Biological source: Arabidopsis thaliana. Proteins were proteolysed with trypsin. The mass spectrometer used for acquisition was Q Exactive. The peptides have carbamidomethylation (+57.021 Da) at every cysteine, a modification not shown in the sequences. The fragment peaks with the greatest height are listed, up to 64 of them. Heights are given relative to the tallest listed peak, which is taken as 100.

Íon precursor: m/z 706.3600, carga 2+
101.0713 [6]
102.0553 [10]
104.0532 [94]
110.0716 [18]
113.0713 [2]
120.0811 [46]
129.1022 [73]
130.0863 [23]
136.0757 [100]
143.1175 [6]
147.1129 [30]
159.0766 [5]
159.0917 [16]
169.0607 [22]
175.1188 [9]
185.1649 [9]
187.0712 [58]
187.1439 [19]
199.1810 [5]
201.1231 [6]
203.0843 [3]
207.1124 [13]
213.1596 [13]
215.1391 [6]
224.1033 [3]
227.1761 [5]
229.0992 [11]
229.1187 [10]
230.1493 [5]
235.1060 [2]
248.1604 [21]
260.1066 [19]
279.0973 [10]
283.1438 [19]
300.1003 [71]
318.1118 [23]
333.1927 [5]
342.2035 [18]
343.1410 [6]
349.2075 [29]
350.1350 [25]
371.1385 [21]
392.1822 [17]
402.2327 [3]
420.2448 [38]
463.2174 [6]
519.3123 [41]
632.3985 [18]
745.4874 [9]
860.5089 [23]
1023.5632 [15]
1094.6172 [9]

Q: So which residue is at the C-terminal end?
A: Lysine, i.e. K.

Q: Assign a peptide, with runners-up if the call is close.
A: EGMAYDLIVATTK, high

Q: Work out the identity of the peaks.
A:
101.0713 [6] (unknown)
102.0553 [10] (a1)
104.0532 [94] (immonium M)
110.0716 [18] (unknown)
113.0713 [2] (unknown)
120.0811 [46] (unknown)
129.1022 [73] (y1-H2O)
130.0863 [23] (y1-NH3)
136.0757 [100] (immonium Y)
143.1175 [6] (unknown)
147.1129 [30] (y1)
159.0766 [5] (a2)
159.0917 [16] (unknown)
169.0607 [22] (b2-H2O)
175.1188 [9] (unknown)
185.1649 [9] (int(IV-CO))
187.0712 [58] (b2)
187.1439 [19] (unknown)
199.1810 [5] (int(LI-CO))
201.1231 [6] (int(DL-CO))
203.0843 [3] (int(MA))
207.1124 [13] (int(AY-CO))
213.1596 [13] (int(IV))
215.1391 [6] (unknown)
224.1033 [3] (unknown)
227.1761 [5] (int(LI))
229.0992 [11] (unknown)
229.1187 [10] (int(DL))
230.1493 [5] (y2-H2O)
235.1060 [2] (int(AY))
248.1604 [21] (y2)
260.1066 [19] (int(GMA))
279.0973 [10] (int(YD))
283.1438 [19] (unknown)
300.1003 [71] (b3-H2O)
318.1118 [23] (b3)
333.1927 [5] (unknown)
342.2035 [18] (int(DLI))
343.1410 [6] (unknown)
349.2075 [29] (y3)
350.1350 [25] (int(AYD))
371.1385 [21] (b4-H2O)
392.1822 [17] (int(YDL))
402.2327 [3] (y4-H2O)
420.2448 [38] (y4)
463.2174 [6] (int(AYDL))
519.3123 [41] (y5)
632.3985 [18] (y6)
745.4874 [9] (y7)
860.5089 [23] (y8)
1023.5632 [15] (y9)
1094.6172 [9] (y10)

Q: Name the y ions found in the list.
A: y1, y2, y3, y4, y5, y6, y7, y8, y9 and y10.

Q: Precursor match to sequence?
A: We calculate m/z 706.3605, so the error is -0.7 ppm.

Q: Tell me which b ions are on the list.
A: b2 and b3.